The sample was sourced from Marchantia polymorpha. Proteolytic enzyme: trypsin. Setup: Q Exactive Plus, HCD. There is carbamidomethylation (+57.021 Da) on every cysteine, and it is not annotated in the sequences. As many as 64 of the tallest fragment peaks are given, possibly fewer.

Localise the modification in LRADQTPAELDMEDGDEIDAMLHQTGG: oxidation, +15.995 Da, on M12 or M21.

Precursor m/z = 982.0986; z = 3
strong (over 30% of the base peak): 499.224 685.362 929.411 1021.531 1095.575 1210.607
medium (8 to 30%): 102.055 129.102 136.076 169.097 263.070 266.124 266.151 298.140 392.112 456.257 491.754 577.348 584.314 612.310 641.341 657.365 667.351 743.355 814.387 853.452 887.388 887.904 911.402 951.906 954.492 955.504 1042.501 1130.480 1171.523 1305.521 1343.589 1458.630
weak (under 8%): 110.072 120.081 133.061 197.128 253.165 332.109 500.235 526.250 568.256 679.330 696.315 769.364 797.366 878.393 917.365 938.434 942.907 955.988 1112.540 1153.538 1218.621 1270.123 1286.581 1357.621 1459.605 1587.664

Assigned site M12: LRADQTPAELDM(+15.99)EDGDEIDAMLHQTGG. The ion evidence from y8 at 814.387, y9 at 929.411 and y10 at 1042.501 matches a modified M12 and not a modification on M21.

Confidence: 99%
Peak annotations: imm(E) 102.055 | imm(H) 110.072 | y2 133.061 | int(PA) 169.097 | b2-NH3 253.165 | int(DM(+15.99)) 263.070 | int(HQ) 266.124 | y6-NH3^2+ 298.140 | int(DM(+15.99)E) 392.112 | b4 456.257 | b9^2+ 491.754 | y5 499.224 | int(PAELD) 526.250 | b5 584.314 | y6 612.310 | a6 657.365 | b6-H2O 667.351 | b12^2+ 679.330 | b6 685.362 | y7 743.355 | y8-NH3 797.366 | y8 814.387 | b8 853.452 | b16-H2O^2+ 878.393 | b16^2+ 887.388 | y9-H2O 911.402 | y9 929.411 | b17-H2O^2+ 942.907 | b17^2+ 951.906 | y10 1042.501 | b10 1095.575 | y21^2+ 1130.480 | y11-H2O 1153.538 | y11 1171.523 | b11 1210.607 | y12 1286.581 | y13 1343.589 | b12 1357.621 | y14 1458.630 | y15 1587.664